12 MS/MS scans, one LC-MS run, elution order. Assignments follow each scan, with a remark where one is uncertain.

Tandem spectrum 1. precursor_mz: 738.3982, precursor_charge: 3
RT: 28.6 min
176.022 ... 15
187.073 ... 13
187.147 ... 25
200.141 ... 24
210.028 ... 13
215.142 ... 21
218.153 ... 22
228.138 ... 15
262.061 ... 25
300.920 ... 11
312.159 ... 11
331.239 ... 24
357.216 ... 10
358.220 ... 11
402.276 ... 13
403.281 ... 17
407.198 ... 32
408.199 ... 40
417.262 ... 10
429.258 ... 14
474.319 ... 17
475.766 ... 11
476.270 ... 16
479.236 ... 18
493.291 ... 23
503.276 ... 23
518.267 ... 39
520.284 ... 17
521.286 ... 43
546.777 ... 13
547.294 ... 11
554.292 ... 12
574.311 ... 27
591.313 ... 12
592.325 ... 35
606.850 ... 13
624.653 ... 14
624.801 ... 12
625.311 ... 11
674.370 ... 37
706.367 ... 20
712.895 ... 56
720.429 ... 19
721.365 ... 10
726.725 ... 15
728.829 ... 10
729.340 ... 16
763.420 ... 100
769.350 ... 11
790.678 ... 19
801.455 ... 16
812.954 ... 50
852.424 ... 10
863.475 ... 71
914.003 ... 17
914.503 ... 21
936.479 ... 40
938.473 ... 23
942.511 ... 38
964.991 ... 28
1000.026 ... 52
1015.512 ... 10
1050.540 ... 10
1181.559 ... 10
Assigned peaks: 606.85 y11^2 | 712.90 y13^2 | 763.42 y14^2 | 812.95 y15^2 | 863.48 y16^2 | 914.00 y17^2 | 942.51 y18^2 | 1000.03 y19^2 | 1050.54 y20^2 | 215.14 b2 | 312.16 b3-H2O | 187.15 a2 | 914.50 y17^2 13C
Peptide call: LTDGTTVTPN[+0.9840]NTASRPSKPVR, 0.80; else LTDGTTVTPNN[+0.9840]TASRPSKPVR, 0.05
The site of the modification is ambiguous.

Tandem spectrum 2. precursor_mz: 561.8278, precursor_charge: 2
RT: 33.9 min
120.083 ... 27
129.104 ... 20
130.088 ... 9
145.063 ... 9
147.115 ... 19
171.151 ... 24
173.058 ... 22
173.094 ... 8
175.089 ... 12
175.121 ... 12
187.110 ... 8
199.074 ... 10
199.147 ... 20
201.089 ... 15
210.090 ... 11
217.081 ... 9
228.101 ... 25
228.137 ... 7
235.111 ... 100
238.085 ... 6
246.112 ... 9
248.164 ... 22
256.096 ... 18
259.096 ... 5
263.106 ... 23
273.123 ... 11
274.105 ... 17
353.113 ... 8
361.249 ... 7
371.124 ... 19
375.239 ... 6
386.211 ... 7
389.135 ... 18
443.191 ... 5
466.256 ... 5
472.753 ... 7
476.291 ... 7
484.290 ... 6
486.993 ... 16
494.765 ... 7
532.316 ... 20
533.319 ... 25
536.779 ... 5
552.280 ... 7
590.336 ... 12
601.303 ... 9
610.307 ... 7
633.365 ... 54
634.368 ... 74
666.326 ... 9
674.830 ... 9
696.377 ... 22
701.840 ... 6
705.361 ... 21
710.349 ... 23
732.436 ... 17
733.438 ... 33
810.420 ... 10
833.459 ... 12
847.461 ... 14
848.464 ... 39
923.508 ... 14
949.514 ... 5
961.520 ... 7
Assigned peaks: 147.12 y1 | 484.29 y4 | 696.38 y6 | 810.42 y7 | 923.51 y8 | 199.15 b2 | 129.10 y1-H2O | 130.09 y1-NH3 | 171.15 a2
Peptide call: VVLNPDSHLK isolated at M+1, 0.90
Elemental formula: C50H84N14O15 | Calculated monoisotopic mass: 1120.6241 Da | Order not fixed by the main ion series: P5-D6, S7-L9

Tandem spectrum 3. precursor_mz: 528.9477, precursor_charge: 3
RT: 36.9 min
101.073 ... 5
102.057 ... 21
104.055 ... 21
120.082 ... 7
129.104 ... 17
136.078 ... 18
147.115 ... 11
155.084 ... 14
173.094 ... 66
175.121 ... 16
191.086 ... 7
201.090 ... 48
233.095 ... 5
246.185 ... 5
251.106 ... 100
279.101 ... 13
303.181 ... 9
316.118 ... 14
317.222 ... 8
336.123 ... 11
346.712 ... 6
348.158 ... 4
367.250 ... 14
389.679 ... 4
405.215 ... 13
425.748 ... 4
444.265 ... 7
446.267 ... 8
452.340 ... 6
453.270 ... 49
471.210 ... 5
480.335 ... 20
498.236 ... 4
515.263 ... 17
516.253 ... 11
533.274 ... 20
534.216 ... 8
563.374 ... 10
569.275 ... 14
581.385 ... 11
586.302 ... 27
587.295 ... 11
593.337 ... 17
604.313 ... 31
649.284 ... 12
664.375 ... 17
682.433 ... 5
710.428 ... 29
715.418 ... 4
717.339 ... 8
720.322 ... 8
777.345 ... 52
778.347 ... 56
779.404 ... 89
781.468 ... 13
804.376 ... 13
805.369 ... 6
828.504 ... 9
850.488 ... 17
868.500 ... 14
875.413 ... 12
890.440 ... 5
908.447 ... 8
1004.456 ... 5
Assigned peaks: 175.12 y1 | 405.22 y3 | 533.27 y4 | 604.31 y5 | 804.38 y7 | 875.41 y8 | 1004.46 y9 | 367.25 b3 | 480.34 b4 | 581.39 b5 | 710.43 b6 | 781.47 b7 | 850.49 b8 | 425.75 b8^2 | 515.26 y4-H2O | 516.25 y4-NH3 | 586.30 y5-H2O | 717.34 y6-H2O | 563.37 b5-H2O | 346.71 b6-H2O^2 | 452.34 a4 | 682.43 a6 | 101.07 Q immonium | 102.06 E immonium | 104.06 M immonium
Peptide call: RPIITEAS[-18.0106]MAQTER, 0.40; else RPIITEASMAQT[-18.0106]ER, 0.15; else RPIITEASMAQTE[-18.0106]R, 0.05
The site of the modification is ambiguous.

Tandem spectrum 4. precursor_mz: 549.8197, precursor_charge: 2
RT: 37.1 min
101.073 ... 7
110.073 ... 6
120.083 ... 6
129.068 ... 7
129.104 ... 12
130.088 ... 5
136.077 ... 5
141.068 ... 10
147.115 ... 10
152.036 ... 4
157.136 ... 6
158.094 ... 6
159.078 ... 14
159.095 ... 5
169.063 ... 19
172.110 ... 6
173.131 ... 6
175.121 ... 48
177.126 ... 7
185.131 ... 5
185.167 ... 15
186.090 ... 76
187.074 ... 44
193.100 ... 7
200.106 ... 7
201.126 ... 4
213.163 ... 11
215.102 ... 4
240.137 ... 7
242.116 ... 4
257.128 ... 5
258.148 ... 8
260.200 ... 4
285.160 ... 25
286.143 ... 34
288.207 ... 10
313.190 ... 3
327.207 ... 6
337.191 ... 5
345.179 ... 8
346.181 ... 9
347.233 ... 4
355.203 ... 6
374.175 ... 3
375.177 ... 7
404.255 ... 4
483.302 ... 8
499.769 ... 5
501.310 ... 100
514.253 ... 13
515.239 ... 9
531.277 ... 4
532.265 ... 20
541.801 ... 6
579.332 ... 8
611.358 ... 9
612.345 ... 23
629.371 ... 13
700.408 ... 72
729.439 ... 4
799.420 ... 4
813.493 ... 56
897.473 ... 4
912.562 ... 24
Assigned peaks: 147.12 y1 | 260.20 y2 | 347.23 y3 | 404.26 y4 | 501.31 y5 | 629.37 y6 | 700.41 y7 | 813.49 y8 | 912.56 y9 | 186.09 b2 | 285.16 b3 | 129.10 y1-H2O | 130.09 y1-NH3 | 483.30 y5-H2O | 611.36 y6-H2O | 612.35 y6-NH3 | 169.06 b2-NH3 | 579.33 b6-H2O | 158.09 a2 | 157.14 int LA-CO | 172.11 int AQ-CO | 173.13 int SI-CO | 185.13 int LA | 185.17 int VL-CO | 200.11 int AQ | 201.13 int SI | 213.16 int VL | 240.14 int GSI-H2O | 242.12 int PGS | 258.15 int GSI | 313.19 int LAQ | 355.20 int PGSI | 101.07 Q immonium
Peptide call: GQVLAQPGSIK isolated at M+1, 0.60; else GQ[+0.9840]VLAQPGSIK, 0.30
Either deamidation, or the instrument picked a heavier isotope.

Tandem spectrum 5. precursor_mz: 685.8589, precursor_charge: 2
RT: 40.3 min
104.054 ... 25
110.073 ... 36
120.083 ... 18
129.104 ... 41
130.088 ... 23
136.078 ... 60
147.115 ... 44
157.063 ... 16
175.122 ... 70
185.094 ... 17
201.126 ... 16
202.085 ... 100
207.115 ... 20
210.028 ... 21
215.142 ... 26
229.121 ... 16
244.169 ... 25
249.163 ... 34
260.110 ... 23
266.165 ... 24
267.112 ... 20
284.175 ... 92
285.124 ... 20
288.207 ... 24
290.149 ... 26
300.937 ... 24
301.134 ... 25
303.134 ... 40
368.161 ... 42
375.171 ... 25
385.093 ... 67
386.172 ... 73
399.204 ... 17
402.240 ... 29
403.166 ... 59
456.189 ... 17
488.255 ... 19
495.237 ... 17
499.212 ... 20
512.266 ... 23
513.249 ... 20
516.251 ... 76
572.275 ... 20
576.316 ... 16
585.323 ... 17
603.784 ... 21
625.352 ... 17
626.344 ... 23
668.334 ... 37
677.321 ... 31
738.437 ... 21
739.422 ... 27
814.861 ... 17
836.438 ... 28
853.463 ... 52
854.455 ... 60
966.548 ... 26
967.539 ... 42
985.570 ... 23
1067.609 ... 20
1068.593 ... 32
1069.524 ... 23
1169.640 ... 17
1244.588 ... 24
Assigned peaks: 147.12 y1 | 284.18 y2 | 399.20 y3 | 513.25 y4 | 739.42 y6 | 854.46 y7 | 967.54 y8 | 1169.64 y10 | 585.32 y10^2 | 202.09 b2 | 303.13 b3 | 129.10 y1-H2O | 130.09 y1-NH3 | 266.17 y2-H2O | 495.24 y4-H2O | 836.44 y7-H2O | 576.32 y10-H2O^2 | 285.12 b3-H2O | 386.17 b4-H2O | 1069.52 b10-H2O | 110.07 H immonium
Peptide call: SNTTIDLLNN[+0.9840]HK, 0.95
Elemental formula: C57H95N17O22 | Calculated monoisotopic mass: 1369.6838 Da | Mass error: +14.2 ppm | Order not fixed by the main ion series: S1-N2

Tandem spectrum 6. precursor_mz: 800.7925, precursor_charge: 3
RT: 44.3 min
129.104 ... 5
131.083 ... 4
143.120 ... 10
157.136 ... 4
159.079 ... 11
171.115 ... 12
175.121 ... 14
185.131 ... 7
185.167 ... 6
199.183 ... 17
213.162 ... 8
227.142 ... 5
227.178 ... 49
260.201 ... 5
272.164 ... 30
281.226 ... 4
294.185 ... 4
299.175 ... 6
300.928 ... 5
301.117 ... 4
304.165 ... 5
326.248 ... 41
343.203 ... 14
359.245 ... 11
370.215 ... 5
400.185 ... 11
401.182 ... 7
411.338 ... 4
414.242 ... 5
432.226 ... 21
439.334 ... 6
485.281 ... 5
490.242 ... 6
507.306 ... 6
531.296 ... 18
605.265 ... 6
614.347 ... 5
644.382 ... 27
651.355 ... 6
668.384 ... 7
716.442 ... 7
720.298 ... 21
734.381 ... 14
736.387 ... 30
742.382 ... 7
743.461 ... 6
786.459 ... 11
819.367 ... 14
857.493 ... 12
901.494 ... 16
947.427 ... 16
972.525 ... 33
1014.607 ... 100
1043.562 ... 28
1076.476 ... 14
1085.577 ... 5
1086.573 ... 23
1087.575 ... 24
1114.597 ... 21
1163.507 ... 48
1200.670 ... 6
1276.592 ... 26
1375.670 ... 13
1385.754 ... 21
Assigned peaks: 159.08 b2 | 272.16 b3 | 343.20 b4 | 414.24 b5 | 742.38 b8 | 129.10 y1-H2O | 1014.61 y10-H2O | 131.08 a2
Peptide call: SALAADNVLVQERVAATLETTVK isolated at M+1, 0.45

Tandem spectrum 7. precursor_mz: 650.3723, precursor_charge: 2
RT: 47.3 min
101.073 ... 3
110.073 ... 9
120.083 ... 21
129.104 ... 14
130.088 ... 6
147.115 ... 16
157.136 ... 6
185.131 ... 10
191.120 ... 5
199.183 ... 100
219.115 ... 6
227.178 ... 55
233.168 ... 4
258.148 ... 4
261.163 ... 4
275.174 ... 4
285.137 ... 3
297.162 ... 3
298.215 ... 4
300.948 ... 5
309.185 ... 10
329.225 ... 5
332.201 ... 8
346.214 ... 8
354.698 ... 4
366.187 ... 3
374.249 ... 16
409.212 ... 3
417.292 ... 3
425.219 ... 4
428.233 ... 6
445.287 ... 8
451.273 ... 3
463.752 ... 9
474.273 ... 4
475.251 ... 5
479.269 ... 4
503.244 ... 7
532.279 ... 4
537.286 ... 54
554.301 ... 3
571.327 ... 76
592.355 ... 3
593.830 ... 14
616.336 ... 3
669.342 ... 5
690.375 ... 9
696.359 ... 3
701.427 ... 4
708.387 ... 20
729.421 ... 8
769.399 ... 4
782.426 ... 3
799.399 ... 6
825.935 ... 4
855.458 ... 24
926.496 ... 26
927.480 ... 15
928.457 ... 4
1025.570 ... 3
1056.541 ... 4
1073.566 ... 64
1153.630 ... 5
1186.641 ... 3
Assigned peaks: 147.12 y1 | 275.17 y2 | 346.21 y3 | 474.27 y4 | 571.33 y5 | 708.39 y6 | 354.70 y6^2 | 855.46 y7 | 428.23 y7^2 | 926.50 y8 | 463.75 y8^2 | 1073.57 y9 | 537.29 y9^2 | 1186.64 y10 | 593.83 y10^2 | 227.18 b2 | 374.25 b3 | 445.29 b4 | 592.36 b5 | 729.42 b6 | 1025.57 b9 | 1153.63 b10 | 129.10 y1-H2O | 130.09 y1-NH3 | 258.15 y2-NH3 | 554.30 y5-NH3 | 1056.54 y9-NH3 | 199.18 a2 | 417.29 a4 | 701.43 a6 | 191.12 int FA-CO | 219.12 int FA | 233.17 int IF-CO | 261.16 int IF | 285.14 int FH | 332.20 int IFA | 366.19 int FAF | 425.22 int PQAQ | 479.27 int IFAF | 503.24 int FAFH | 101.07 Q immonium | 110.07 H immonium | 120.08 F immonium
Peptide call: IIFAFHPQAQK, 0.99
Elemental formula: C63H94N16O14 | Calculated monoisotopic mass: 1298.7135 Da | Mass error: +12.7 ppm | Cleavage: one end was not made by the enzyme | Order not fixed by the main ion series: none

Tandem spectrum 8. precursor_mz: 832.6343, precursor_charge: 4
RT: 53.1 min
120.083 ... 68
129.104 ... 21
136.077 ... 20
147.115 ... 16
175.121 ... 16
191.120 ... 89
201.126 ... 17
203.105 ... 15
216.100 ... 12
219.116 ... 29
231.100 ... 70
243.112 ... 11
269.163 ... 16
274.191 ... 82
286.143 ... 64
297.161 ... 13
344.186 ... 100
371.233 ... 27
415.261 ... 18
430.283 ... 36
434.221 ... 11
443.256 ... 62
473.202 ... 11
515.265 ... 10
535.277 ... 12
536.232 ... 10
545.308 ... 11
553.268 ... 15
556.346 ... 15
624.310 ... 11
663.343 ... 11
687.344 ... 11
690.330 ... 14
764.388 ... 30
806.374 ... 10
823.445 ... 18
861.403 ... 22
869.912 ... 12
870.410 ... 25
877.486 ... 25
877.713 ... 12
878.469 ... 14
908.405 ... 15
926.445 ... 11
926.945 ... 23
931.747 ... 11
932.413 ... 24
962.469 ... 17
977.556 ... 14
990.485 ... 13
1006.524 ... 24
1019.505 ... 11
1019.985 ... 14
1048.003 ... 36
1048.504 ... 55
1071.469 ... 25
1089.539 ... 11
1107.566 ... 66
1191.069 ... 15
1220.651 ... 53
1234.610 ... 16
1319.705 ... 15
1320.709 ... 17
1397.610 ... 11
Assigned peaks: 147.12 y1 | 553.27 y4 | 690.33 y5 | 908.41 y7 | 1071.47 y8 | 931.75 y24^3 | 219.12 b2 | 129.10 y1-H2O | 515.27 b6-H2O | 191.12 a2 | 216.10 int GGT | 120.08 F immonium | 136.08 Y immonium
Peptide call: AFGGTVYGVNTTGHMVDGFDEVYSMHDYQK isolated at M+2, 0.50; else AFGGTVYGVN[+0.9840]TTGHMVDGFDEVYSMHDYQK isolated at M+1, 0.05
Either deamidation, or the instrument picked a heavier isotope.

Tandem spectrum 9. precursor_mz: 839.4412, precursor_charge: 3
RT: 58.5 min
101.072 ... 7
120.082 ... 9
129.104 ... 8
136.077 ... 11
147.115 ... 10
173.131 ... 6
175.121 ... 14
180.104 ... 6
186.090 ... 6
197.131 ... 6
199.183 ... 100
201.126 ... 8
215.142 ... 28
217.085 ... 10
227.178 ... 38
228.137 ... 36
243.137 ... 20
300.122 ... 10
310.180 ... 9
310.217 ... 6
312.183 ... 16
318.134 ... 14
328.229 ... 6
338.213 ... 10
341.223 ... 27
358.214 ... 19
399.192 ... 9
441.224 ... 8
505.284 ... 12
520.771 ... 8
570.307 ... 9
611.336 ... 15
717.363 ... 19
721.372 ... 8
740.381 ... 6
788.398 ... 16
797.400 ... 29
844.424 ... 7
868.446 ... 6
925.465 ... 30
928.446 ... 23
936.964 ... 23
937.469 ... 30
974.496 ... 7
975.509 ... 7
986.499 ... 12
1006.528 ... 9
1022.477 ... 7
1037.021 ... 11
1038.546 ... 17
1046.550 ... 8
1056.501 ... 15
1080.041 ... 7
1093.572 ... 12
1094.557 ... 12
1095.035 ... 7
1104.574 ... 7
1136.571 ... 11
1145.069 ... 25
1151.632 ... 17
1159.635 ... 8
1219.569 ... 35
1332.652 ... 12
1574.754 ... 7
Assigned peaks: 175.12 y1 | 312.18 y2 | 441.22 y3 | 611.34 y5 | 740.38 y6 | 797.40 y7 | 928.45 y8 | 1056.50 y9 | 1219.57 y10 | 1332.65 y11 | 1574.75 y13 | 844.42 y14^2 | 936.96 y16^2 | 986.50 y17^2 | 1037.02 y18^2 | 1145.07 y20^2 | 227.18 b2 | 328.23 b3 | 310.22 b3-H2O | 1038.55 b10-NH3 | 199.18 a2 | 173.13 int TV-CO | 186.09 int GQ | 197.13 int IT-H2O | 201.13 int TV | 215.14 int IT | 217.09 int TD | 228.14 int LN | 243.14 int LE | 300.12 int TDT-H2O | 318.13 int TDT | 101.07 Q immonium | 136.08 Y immonium | 937.47 y16^2 13C
Peptide call: LITDTVGQLNQIYQMGEGLEHR isolated at M+1, 0.99
Elemental formula: C108H175N31O36S | Calculated monoisotopic mass: 2514.2537 Da | Order not fixed by the main ion series: G7-Q8, N10-Q11, G18-L19

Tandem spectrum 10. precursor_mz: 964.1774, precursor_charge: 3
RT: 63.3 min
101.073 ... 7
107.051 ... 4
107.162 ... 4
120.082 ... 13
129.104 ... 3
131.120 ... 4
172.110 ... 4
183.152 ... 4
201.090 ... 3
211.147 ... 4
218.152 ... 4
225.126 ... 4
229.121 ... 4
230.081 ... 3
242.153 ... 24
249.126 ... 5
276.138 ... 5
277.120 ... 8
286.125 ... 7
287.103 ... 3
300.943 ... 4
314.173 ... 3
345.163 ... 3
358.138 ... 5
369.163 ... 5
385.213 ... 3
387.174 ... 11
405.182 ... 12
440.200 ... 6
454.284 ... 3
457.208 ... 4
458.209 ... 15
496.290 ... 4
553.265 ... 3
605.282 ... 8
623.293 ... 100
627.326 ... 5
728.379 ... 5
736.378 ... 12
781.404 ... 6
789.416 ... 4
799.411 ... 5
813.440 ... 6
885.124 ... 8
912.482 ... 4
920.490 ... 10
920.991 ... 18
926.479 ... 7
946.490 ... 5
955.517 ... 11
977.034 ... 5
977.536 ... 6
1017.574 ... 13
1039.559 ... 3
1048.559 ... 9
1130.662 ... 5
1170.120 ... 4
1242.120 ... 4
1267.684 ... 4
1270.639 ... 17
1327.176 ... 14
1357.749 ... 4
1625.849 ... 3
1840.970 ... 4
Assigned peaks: 218.15 y2 | 454.28 y4 | 920.49 y16^2 | 977.03 y17^2 | 277.12 b2 | 405.18 b3 | 623.29 b5 | 129.10 y1-H2O | 387.17 b3-H2O | 605.28 b5-H2O | 1327.18 b23-H2O^2 | 249.13 a2 | 314.17 int EAI | 385.21 int AEAI | 101.07 Q immonium | 120.08 F immonium | 920.99 y16^2 13C | 977.54 y17^2 13C
Peptide call: FEQFAEAILPILNTNGQQWYAHVAK isolated at M+2, 0.65; else FEQFAEAILPILNTN[+0.9840]GQQWYAHVAK isolated at M+1, 0.20
Either deamidation, or the instrument picked a heavier isotope.

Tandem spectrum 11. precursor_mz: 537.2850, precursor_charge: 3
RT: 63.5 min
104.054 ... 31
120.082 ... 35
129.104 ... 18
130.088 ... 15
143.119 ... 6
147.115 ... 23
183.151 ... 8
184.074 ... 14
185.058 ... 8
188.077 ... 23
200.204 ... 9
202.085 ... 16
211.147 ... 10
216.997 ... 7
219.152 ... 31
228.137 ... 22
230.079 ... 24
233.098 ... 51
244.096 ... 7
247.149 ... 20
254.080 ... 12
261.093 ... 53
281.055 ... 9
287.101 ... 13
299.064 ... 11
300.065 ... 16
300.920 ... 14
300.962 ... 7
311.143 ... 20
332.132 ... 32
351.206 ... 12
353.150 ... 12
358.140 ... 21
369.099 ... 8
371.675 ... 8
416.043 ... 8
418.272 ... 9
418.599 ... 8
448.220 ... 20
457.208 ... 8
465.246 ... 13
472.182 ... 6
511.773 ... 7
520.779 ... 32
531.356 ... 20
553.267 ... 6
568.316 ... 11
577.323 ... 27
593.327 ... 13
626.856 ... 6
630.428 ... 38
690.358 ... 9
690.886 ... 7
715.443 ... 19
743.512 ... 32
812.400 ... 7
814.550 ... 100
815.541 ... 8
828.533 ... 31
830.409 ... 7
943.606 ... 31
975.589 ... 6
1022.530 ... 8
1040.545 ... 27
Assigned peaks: 147.12 y1 | 351.21 y3 | 465.25 y4 | 830.41 y7 | 1040.55 y9 | 520.78 y9^2 | 577.32 y10^2 | 626.86 y11^2 | 690.89 y13^2 | 230.08 b2 | 287.10 b3 | 358.14 b4 | 457.21 b5 | 129.10 y1-H2O | 130.09 y1-NH3 | 448.22 y4-NH3 | 812.40 y7-H2O | 1022.53 y9-H2O | 511.77 y9-H2O^2 | 568.32 y10-H2O^2 | 553.27 b6-NH3 | 202.09 a2 | 228.14 int GAV | 244.10 int DGA | 120.08 F immonium
Peptide call: NDGAVLPILDLNGFK, carrying an aluminium ion in place of three protons (+23.958 Da) at an undetermined site, 0.90

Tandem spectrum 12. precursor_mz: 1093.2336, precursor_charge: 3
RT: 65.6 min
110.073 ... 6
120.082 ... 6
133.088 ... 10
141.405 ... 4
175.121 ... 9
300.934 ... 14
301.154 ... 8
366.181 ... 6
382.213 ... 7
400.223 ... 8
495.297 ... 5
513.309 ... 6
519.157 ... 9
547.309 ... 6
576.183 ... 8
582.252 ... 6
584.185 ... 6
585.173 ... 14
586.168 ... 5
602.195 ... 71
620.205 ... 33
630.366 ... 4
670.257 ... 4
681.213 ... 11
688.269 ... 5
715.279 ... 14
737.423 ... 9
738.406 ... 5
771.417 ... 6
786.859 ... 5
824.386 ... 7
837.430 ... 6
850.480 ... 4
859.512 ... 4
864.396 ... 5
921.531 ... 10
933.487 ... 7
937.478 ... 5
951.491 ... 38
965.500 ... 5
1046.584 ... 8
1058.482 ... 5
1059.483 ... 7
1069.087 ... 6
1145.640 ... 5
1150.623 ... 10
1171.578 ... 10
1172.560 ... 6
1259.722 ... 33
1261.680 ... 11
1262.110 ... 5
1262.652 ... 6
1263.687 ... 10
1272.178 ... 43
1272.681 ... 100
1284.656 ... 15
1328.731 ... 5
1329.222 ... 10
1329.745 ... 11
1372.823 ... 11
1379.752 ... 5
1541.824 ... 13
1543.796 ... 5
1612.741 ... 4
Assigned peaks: 175.12 y1 | 301.15 b4 | 400.22 b5 | 513.31 b6 | 382.21 b5-H2O | 495.30 b6-H2O | 737.42 b8-H2O | 110.07 H immonium
Peptide call: TAGAVILEPIMAVDIVAPEDN[+0.9840]LGDVM[+15.9949]GHVSAR, 0.40; else TAGAVILEPIM[+15.9949]AVDIVAPEDN[+0.9840]LGDVMGHVSAR, 0.15
The site of the modification is ambiguous.

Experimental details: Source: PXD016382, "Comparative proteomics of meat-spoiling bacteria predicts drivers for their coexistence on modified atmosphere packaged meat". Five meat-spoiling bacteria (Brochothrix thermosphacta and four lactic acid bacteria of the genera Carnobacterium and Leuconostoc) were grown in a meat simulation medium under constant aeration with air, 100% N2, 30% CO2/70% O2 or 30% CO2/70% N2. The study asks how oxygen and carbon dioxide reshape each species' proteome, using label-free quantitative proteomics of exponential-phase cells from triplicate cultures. Conditions of this sample: material: bacterial cells; medium: meat simulation medium; time: exponential growth phase. The sample was digested using trypsin. Tandem mass spectra were obtained on Q Exactive HF-X by means of HCD fragmentation.